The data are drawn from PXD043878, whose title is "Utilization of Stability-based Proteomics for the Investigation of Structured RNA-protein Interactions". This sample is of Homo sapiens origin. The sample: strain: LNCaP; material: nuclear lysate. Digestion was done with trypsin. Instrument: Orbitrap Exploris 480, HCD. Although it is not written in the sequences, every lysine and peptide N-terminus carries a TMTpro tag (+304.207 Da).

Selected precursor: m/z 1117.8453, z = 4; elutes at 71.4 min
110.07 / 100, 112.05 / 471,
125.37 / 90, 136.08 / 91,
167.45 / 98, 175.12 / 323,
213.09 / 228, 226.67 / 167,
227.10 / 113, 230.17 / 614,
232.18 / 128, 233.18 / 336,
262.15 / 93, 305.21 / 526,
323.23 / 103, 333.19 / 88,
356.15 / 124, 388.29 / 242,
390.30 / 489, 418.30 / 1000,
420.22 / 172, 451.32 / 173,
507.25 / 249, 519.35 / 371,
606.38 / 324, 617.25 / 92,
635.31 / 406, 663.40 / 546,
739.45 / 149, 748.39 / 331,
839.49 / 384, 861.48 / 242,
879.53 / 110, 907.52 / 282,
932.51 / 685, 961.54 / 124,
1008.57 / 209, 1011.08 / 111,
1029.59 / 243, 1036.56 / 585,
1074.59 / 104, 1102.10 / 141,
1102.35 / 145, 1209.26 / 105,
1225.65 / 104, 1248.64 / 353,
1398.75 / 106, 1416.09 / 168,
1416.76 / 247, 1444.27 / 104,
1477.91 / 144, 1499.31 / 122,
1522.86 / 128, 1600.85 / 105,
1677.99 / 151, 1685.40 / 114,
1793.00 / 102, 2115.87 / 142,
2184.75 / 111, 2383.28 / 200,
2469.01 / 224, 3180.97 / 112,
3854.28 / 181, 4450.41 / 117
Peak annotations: 175.12 is y1 | 262.15 is y2 | 333.19 is y3 | 420.22 is y4 | 507.25 is y5 | 635.31 is y6 | 748.39 is y7 | 861.48 is y8 | 932.51 is y9 | 1477.91 is y11 | 739.45 is y11^2 | 1677.99 is y13 | 839.49 is y13^2 | 1793.00 is y14 | 418.30 is b1 | 519.35 is b2 | 606.38 is b3 | 663.40 is b4 | 907.52 is b6 | 1036.56 is b7 | 1248.64 is b9 | 390.30 is a1 | 879.53 is a6 | 1008.57 is a7 | 213.09 is PD internal | 227.10 is EP internal | 136.08 is Y immonium | 305.21 is cleaved tag
Candidate: ITSGPFEPDLYKSEM[Oxidation]EVQDAELKALLQSSASR
Match probability: 99%
Competing matches: none
Calculated mass: 4467.3665 Da; Share of listed intensity explained: 59%; Cleavages seen: 19 of 31; Protein match: Proliferation-associated protein 2G4 (PA2G4, Q9UQ80); Position in protein: 333-364